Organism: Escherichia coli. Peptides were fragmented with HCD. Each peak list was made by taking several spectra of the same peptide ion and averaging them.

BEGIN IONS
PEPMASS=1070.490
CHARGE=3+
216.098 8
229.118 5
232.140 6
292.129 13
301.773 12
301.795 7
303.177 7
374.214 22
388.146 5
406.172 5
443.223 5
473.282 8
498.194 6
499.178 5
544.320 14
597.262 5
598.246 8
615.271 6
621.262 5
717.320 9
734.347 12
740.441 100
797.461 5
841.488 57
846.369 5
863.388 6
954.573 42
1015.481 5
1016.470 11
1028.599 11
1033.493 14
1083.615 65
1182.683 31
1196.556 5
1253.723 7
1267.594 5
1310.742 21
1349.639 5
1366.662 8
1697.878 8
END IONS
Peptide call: YQNT(+79.97)NVEGIY(+79.97)AVGDNTGAVELTPVAVAAGR
ID confidence: moderate
Other candidates: YQNTNVEGIY(+79.97)AVGDNT(+79.97)GAVELTPVAVAAGR (very weak); YQNT(+79.97)NVEGIYAVGDNT(+79.97)GAVELTPVAVAAGR (very weak)
The site of the modification is ambiguous.
Fragment assignments for the leading candidate: 216.098: internal-NT, 229.118: internal-VE, 232.140: y2, 292.129: b2, 303.177: y3, 374.214: y4, 388.146: internal-GDNT, 406.172: b3, 473.282: y5, 544.320: y6, 740.441: y8, 841.488: y9, 954.573: y10, 1083.615: y11, 1182.683: y12, 1253.723: y13, 1310.742: y14, 1697.878: y18